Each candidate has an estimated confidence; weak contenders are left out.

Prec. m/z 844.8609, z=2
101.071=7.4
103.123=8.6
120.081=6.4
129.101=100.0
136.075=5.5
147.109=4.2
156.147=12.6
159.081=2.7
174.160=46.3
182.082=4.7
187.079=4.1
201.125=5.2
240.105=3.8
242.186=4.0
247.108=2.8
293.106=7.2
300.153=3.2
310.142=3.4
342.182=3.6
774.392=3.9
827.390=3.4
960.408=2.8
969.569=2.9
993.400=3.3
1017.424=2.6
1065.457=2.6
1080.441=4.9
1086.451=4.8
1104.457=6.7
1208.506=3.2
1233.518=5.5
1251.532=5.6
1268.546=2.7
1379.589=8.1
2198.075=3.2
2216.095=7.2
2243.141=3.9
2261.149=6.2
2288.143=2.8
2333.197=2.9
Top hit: ADLSGYTHDGSFQQY
How sure: 0.99
Other candidates: none
Mass error: -2.5 ppm
Share of listed intensity explained: 21%
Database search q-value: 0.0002
Stretches of unproven order: A1-L3, S4-D9
Annotated peaks: {"101.071": "Q immonium", "120.081": "F immonium", "136.075": "Y immonium", "182.082": "y1", "300.153": "b3", "310.142": "y2", "960.408": "b9", "1017.424": "b10", "1086.451": "b11-18", "1104.457": "b11", "1233.518": "b12-18", "1251.532": "b12", "1379.589": "b13"}

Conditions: Digestion: trypsin.